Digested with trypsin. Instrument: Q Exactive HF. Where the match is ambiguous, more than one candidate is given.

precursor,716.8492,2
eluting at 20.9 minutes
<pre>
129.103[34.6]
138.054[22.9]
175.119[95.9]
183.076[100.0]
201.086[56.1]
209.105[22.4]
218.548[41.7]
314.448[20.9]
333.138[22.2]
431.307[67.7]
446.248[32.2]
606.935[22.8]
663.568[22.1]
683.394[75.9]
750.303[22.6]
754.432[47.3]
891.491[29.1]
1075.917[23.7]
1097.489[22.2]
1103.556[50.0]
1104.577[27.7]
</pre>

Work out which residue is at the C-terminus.
R, that is, arginine.

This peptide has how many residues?
12 residues long.

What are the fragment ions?
183.076 b2-H2O, 175.119 y1, 683.394 y5, 431.307 y3, 201.086 b2, 754.432 y6, 446.248 y7++, 891.491 y7, 750.303 b7, 209.105 internal HA

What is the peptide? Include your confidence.
  [Acetyl]-SAEPDHAHDKKR	very high, 99%